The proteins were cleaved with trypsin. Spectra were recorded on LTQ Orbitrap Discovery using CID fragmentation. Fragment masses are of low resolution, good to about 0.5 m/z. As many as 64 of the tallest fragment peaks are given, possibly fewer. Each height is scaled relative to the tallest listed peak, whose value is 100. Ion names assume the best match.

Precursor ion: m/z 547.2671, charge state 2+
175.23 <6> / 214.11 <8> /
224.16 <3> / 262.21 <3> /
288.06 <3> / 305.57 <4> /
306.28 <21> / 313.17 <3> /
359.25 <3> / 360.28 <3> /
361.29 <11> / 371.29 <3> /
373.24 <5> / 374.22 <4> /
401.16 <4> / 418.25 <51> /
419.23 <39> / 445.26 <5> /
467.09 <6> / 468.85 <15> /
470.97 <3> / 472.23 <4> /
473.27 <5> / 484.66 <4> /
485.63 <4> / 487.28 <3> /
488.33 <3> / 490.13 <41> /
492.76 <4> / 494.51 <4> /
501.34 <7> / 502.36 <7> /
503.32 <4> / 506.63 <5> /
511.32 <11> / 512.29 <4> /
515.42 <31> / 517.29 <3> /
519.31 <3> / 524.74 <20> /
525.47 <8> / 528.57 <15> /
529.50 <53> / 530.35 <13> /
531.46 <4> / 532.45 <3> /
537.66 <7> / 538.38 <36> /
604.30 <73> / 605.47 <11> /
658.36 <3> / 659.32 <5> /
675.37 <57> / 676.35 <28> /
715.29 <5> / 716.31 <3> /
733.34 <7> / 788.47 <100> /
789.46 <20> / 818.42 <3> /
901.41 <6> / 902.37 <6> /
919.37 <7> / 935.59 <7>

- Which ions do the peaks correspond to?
  175.23 -> y1 +R; 361.29 -> y2 +W; 418.25 -> y3 +G; 604.30 -> y4 +W; 675.37 -> y5 +A; 788.47 -> y6 +L; 306.28 -> b2 +(cam)-TM(ox); 490.13 -> b4 +LA; 676.35 -> b5 +W; 733.34 -> b6 +G; 919.37 -> b7 +W; 288.06 -> b2-H2O; 472.23 -> b4-H2O; 715.29 -> b6-H2O; 901.41 -> b7-H2O; 538.38 -> parent-H2O++; 605.47 -> y4 isotope; 789.46 -> y6 isotope

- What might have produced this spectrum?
  (cam)-TM(ox)LAWGWR
Conf.: 0.85
Also possible: none

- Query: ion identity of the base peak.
  m/z 788.47, ion y6, the last 6 residues (LAWGWR), charge 1+.